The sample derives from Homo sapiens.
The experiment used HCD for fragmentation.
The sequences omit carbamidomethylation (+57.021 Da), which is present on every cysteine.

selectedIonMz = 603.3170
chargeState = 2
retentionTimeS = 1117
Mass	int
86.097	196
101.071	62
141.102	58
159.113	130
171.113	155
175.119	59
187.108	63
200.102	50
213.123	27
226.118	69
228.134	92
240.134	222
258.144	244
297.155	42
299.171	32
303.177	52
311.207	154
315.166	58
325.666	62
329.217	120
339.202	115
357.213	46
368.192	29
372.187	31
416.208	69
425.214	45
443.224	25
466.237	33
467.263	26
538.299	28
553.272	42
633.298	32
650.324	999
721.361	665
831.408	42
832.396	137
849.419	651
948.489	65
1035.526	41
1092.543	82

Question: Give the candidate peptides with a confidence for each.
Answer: LGSVQAPSYGAR
Confidence in the match: 99%

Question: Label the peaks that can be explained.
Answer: [(86.097, "L/I immonium"), (101.071, "Q immonium"), (159.113, "internal SV-CO"), (171.113, "b2"), (175.119, "y1"), (187.108, "internal SV"), (200.102, "internal QA"), (228.134, "internal VQ"), (240.134, "b3-H2O"), (258.144, "b3"), (297.155, "internal QAP"), (299.171, "internal VQA"), (303.177, "y3"), (315.166, "internal SVQ"), (325.666, "y6²⁺"), (329.217, "a4"), (339.202, "b4-H2O"), (357.213, "b4"), (372.187, "internal GSVQ"), (416.208, "y8-H2O²⁺"), (425.214, "y8²⁺"), (466.237, "y4"), (467.263, "b5-H2O"), (538.299, "b6-H2O"), (553.272, "y5"), (633.298, "y6-NH3"), (650.324, "y6"), (721.361, "y7"), (831.408, "y8-H2O"), (832.396, "y8-NH3"), (849.419, "y8"), (948.489, "y9"), (1035.526, "y10"), (1092.543, "y11")]